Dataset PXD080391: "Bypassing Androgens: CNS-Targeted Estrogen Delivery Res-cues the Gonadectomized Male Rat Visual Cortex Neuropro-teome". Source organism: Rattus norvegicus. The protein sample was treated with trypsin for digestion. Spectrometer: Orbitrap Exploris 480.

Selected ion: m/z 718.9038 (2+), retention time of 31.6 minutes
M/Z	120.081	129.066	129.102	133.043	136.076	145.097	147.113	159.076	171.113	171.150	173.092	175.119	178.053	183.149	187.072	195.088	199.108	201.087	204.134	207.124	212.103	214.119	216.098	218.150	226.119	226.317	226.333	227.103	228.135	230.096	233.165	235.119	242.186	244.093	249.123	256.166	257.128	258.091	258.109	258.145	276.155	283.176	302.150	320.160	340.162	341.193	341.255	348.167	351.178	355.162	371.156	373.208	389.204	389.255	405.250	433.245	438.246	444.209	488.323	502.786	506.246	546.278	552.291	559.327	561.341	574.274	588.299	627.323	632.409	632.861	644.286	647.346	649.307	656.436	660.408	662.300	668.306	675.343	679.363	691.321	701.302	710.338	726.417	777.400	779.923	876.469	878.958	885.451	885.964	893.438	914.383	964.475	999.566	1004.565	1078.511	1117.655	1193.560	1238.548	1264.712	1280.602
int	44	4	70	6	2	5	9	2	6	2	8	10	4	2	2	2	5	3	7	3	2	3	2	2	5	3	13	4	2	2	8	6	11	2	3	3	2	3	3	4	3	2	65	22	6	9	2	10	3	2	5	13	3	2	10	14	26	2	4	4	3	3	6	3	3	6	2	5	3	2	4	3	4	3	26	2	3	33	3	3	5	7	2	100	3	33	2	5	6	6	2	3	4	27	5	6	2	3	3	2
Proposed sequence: ATFIKVPQNPHGK
Estimated probability: 99%
Error: -0.4 ppm | Explained intensity: 67% | Bonds covered: 10 of 12 | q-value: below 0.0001 | Observed mass: 1435.793 Da | Order taken from the database: A1-T2, P7-Q8
Peak labels:
147.113 → y(1)
204.134 → y(2)
341.193 → y(3)
438.246 → y(4)
552.291 → y(5)
777.400 → y(7)
389.204 → y(7)^2
876.469 → y(8)
1004.565 → y(9)
502.786 → y(9)^2
1117.655 → y(10)
559.327 → y(10)^2
1264.712 → y(11)
632.861 → y(11)^2
173.092 → b(2)
320.160 → b(3)
433.245 → b(4)
561.341 → b(5)
660.408 → b(6)
999.566 → b(9)
129.102 → y(1)-18
302.150 → b(3)-18
145.097 → a(2)
405.250 → a(4)
632.409 → a(6)
195.088 → int(HG)
207.124 → int(PH-28)
212.103 → int(NP)
226.119 → int(PQ)
235.119 → int(PH)
242.186 → int(IK)
249.123 → int(TF)
340.162 → int(PQN)
341.255 → int(IKV)
389.255 → int(FIK)
488.323 → int(FIKV)
574.274 → int(PQNPH)
120.081 → Imm-F
Likely also present: TPC(+57.02)NAGTFSQPEK/2 at m/z 718.83, with b(2) 199.108, y(2) 276.155, y(3) 373.208, y(5) 588.299, y(8) 893.438, y(9) 964.475, y(10) 1078.511, y(11) 1238.548